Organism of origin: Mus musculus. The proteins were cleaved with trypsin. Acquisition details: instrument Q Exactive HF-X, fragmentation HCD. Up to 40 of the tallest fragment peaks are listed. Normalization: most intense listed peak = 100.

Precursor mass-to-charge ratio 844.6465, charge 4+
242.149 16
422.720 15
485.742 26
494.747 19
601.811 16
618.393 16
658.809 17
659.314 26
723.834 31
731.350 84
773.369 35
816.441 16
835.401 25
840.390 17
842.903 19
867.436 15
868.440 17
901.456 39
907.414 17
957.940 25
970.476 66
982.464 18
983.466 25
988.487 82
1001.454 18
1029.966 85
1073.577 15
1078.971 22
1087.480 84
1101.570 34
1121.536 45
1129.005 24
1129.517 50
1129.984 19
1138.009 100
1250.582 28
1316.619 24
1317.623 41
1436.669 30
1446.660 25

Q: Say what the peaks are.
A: 618.393 [y5], 1121.536 [y10], 1250.582 [y11], 1436.669 [y12], 907.414 [y15(2+)], 957.940 [y16(2+)], 1001.454 [y17(2+)], 1029.966 [y18(2+)], 1087.480 [y19(2+)], 1138.009 [y20(2+)], 731.350 [b7], 422.720 [b8(2+)], 901.456 [b9], 988.487 [b10], 494.747 [b10(2+)], 1101.570 [b11], 601.811 [b12(2+)], 1078.971 [y19-NH3(2+)], 1129.005 [y20-H2O(2+)], 485.742 [b10-H2O(2+)], 773.369 [b16-NH3(2+)], 1073.577 [a11], 840.390 [prec-NH3(4+)]

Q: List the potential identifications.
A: TSSRPAMIGSLTDGSTETFWESGDEDKNKTK - very high

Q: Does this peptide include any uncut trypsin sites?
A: Number missed: 2, directly after K27 and K29.

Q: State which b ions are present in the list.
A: b7, b8, b9, b10, b11 and b12.

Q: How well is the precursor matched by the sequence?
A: Theory gives m/z 844.6466; the error is then -0.1 ppm.

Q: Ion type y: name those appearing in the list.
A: y5, y10, y11, y12, y15, y16, y17, y18, y19 and y20.